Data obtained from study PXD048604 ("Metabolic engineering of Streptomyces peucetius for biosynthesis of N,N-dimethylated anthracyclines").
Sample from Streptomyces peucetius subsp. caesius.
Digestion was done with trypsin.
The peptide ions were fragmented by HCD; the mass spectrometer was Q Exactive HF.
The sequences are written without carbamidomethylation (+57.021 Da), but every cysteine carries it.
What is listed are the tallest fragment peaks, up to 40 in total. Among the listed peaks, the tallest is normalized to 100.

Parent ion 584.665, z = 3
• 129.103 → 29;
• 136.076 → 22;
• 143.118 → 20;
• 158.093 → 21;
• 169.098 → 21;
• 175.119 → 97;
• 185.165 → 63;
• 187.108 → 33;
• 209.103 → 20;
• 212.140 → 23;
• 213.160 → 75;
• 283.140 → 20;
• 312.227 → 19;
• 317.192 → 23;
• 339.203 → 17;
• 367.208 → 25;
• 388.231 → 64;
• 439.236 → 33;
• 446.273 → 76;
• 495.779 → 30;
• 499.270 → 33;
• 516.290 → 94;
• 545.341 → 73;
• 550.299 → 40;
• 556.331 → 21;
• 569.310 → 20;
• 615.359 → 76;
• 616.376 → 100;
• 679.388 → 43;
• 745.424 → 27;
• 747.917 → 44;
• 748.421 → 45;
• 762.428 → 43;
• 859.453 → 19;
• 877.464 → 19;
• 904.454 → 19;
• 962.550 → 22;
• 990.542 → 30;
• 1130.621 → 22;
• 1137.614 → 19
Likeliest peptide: SGLHARPASLFVQAAAR, probability 99%
Mods: none
Bonds covered: 11 of 16
Observed mass: 1750.973 Da
Residues the ladder does not order: S1-L3, A5-R6, P7-A8
Marked peaks: 175.119: y1 +R | 317.192: y3 +AA | 388.231: y4 +A | 516.290: y5 +Q | 615.359: y6 +V | 762.428: y7 +F | 962.550: y9 +SL | 1130.621: y11 +PA | 679.388: y13++ +AR | 747.917: y14++ +H | 877.464: b9 | 439.236: b9++ | 990.542: b10 +L | 495.779: b10++ | 1137.614: b11 +F | 569.310: b11++ | 158.093: y1-NH3 | 499.270: y5-NH3 | 859.453: b9-H2O | 169.098: PA internal | 209.103: HA internal | 748.421: y14++ M+1
Looks chimeric with: VIEHAPEGATEAVSALR (3+), giving 213.160: b2 | 446.273: y4 | 545.341: y5 | 550.299: b5 | 616.376: y6 | 745.424: y7 | 904.454: b9